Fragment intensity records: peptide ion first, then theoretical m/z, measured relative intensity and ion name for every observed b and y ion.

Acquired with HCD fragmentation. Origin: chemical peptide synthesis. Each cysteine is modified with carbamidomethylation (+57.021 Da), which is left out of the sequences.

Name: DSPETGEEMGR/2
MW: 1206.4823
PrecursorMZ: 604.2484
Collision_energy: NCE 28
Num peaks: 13
175.119 1 y1
203.066 3 b2
232.140 1 y2
363.181 1 y3
429.162 2 b4
492.223 5 y4
503.219 100 y9(2+)
546.735 3 y10(2+)
621.266 3 y5
678.288 16 y6
779.335 29 y7
908.378 10 y8
1005.431 13 y9

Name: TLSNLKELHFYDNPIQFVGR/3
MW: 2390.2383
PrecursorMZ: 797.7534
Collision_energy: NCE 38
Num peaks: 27
175.119 24 y1
215.139 56 b2
232.140 19 y2
302.171 7 b3
331.209 17 y3
408.740 2 y7(2+)
416.214 7 b4
478.277 32 y4
518.793 5 b9(2+)
529.298 9 b5
606.336 62 y5
657.393 2 b6
719.420 25 y6
746.870 6 y12(2+)
786.436 13 b7
816.473 100 y7
899.520 15 b8
930.516 67 y8
931.981 2 y15(2+)
988.523 2 y16(2+)
1036.579 10 b9
1045.542 34 y9
1045.545 34 y17(2+)
1208.606 39 y10
1355.674 30 y11
1492.733 10 y12
1605.817 4 y13

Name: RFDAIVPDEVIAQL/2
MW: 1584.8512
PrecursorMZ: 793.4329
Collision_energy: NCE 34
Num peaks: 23
132.102 3 y1
260.160 16 y2
304.177 2 b2
331.198 9 y3
400.227 1 b7(2+)
419.204 16 b3
444.282 2 y4
457.740 1 b8(2+)
490.241 7 b4
522.261 7 b9(2+)
543.350 1 y5
571.796 4 b10(2+)
603.325 27 b5
628.338 1 b11(2+)
702.393 100 b6
884.472 2 y8
914.473 24 b8
983.541 1 y9
1043.516 77 b9
1142.584 67 b10
1255.668 21 b11
1326.705 20 b12
1454.764 1 b13

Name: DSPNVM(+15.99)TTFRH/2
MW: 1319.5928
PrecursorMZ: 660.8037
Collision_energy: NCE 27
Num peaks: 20
156.077 11 y1
203.066 2 b2
300.119 1 b3
312.178 3 y2
404.692 1 y6(2+)
414.162 4 b4
454.226 1 y7(2+)
459.246 3 y3
511.248 2 y8(2+)
513.230 6 b5
559.774 100 y9(2+)
583.269 1 b10(2+)
603.290 14 y10(2+)
761.313 1 b7
808.377 14 y6
862.361 1 b8
907.445 5 y7
1021.488 3 y8
1118.541 2 y9
1165.531 2 b10

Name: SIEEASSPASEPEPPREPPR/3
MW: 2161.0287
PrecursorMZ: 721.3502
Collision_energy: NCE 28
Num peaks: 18
175.119 19 y1
201.123 51 b2
272.172 7 y2
330.166 21 b3
369.224 20 y3
424.741 13 y7(2+)
459.209 8 b4
530.246 10 b5
537.788 19 y9(2+)
602.309 5 y10(2+)
645.826 9 y11(2+)
681.344 8 y12(2+)
729.870 100 y13(2+)
773.386 35 y14(2+)
816.902 70 y15(2+)
852.421 46 y16(2+)
916.942 22 y17(2+)
981.464 36 y18(2+)

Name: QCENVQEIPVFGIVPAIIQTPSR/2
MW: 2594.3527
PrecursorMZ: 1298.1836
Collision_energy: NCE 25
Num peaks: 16
175.119 8 y1
359.204 28 y3
460.251 12 y4
588.310 19 y5
631.250 6 b5
701.394 26 y6
982.568 100 y9
1001.436 38 b8
1081.636 32 y10
1197.557 11 b10
1251.742 21 y12
1344.625 10 b11
1398.810 13 y13
1514.731 7 b13
1594.932 52 y15
1613.799 17 b14